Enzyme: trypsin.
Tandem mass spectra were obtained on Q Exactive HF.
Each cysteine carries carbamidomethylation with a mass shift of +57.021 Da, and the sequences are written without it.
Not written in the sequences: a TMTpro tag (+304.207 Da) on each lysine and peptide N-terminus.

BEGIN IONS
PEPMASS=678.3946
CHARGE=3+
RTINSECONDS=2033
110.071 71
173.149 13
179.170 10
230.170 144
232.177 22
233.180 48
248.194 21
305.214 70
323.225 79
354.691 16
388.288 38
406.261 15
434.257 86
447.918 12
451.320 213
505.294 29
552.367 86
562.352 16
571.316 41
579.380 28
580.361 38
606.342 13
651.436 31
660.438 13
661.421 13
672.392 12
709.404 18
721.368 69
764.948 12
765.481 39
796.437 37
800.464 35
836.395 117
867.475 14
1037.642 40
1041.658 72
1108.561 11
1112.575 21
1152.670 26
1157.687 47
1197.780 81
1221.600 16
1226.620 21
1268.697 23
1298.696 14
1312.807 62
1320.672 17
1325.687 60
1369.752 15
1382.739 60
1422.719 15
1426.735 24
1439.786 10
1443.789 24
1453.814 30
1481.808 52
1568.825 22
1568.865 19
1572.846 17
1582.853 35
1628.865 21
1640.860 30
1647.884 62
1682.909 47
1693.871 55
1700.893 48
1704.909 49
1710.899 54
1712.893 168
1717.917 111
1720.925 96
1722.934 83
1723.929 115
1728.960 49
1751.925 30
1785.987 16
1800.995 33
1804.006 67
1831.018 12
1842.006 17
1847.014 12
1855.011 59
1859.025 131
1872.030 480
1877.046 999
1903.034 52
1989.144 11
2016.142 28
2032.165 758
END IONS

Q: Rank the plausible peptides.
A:
1. EATDDKNVTK	near certain

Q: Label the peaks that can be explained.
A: 305.214: tag ion, 406.261: a1, 434.257: b1, 451.320: y1, 505.294: b2, 552.367: y2, 606.342: b3, 651.436: y3, 672.392: parent-H2O(3+), 721.368: b4, 764.948: y8(2+), 765.481: y4, 800.464: y9(2+), 836.395: b5, 1197.780: y5, 1268.697: b6, 1312.807: y6, 1382.739: b7, 1453.814: a8, 1481.808: b8, 1582.853: b9

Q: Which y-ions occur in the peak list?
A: y1, y2, y3, y4, y5, y6, y8 and y9.